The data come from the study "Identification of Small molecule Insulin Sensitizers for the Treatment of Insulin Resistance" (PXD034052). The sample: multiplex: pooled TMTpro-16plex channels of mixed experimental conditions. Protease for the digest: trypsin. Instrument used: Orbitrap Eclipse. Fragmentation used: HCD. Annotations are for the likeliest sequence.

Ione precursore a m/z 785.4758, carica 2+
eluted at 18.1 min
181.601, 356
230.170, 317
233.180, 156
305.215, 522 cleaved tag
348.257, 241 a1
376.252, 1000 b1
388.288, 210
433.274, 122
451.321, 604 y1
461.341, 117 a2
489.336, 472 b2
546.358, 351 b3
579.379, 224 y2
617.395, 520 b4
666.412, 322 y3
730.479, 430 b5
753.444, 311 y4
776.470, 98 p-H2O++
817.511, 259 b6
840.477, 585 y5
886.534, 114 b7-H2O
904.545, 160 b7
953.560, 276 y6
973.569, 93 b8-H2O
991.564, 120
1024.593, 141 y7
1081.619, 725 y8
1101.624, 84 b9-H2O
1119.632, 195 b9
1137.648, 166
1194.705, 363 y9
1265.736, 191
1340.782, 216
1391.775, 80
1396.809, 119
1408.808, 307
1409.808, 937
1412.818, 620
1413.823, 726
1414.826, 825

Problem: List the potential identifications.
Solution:
* [+304.2071]-AIGALSSSQK[+304.2071], probability 99%

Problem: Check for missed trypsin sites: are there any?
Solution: No site was missed.